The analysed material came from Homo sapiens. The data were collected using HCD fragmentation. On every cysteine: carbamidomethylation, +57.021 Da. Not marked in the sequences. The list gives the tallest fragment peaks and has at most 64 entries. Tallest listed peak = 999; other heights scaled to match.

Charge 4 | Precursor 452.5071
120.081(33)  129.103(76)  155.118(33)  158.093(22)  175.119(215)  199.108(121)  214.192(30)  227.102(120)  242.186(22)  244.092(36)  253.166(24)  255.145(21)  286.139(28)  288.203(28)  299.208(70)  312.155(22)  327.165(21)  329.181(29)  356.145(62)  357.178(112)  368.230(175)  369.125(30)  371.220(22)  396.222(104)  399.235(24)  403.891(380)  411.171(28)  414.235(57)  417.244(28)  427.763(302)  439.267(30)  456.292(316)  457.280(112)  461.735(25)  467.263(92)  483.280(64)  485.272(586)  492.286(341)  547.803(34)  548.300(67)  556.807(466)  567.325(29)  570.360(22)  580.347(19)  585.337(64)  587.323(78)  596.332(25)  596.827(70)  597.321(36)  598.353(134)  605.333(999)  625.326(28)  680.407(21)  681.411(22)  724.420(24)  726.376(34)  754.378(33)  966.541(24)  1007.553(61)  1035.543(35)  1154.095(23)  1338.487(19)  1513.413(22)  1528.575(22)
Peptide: KLGDALPEEIREPALR
Probability: 99%
Modified residues: none
Monoisotopic mass: 1805.9999 Da
Bonds covered: 13 of 15
Protein: Kinetochore-associated protein NSL1 homolog (NSL1, Q96IY1)
Protein positions: 59-74
Order taken from the database: K1-L2, P13-A14
Assigned peaks:
120.081(33)(?)  129.103(76)(?)  155.118(33)(?)  158.093(22)(y1-NH3)  175.119(215)(y1)  199.108(121)(b4-NH3 2+)  214.192(30)(a2)  227.102(120)(PE internal)  242.186(22)(b2)  244.092(36)(GDA internal)  253.166(24)(?)  255.145(21)(?)  286.139(28)(LGD internal)  288.203(28)(y2)  299.208(70)(b3)  312.155(22)(?)  327.165(21)(?)  329.181(29)(?)  356.145(62)(PEE internal)  357.178(112)(LGDA internal)  368.230(175)(?)  369.125(30)(?)  371.220(22)(y6 2+)  396.222(104)(b4-H2O)  399.235(24)(EIR internal)  403.891(380)(y10 3+)  411.171(28)(?)  414.235(57)(b4)  417.244(28)(?)  427.763(302)(y7 2+)  439.267(30)(y4-NH3)  456.292(316)(y4)  457.280(112)(a5)  461.735(25)(?)  467.263(92)(b5-H2O)  483.280(64)(y8-H2O 2+)  485.272(586)(b5)  492.286(341)(y8 2+)  547.803(34)(y9-H2O 2+)  548.300(67)(?)  556.807(466)(y9 2+)  567.325(29)(y5-H2O)  570.360(22)(a6)  580.347(19)(b6-H2O)  585.337(64)(y5)  587.323(78)(?)  596.332(25)(y10-H2O 2+)  596.827(70)(?)  597.321(36)(?)  598.353(134)(b6)  605.333(999)(y10 2+)  625.326(28)(PEEIR internal)  680.407(21)(?)  681.411(22)(?)  724.420(24)(?)  726.376(34)(?)  754.378(33)(PEEIRE internal)  966.541(24)(y8-NH3)  1007.553(61)(?)  1035.543(35)(?)  1154.095(23)(?)  1338.487(19)(?)  1513.413(22)(?)  1528.575(22)(?)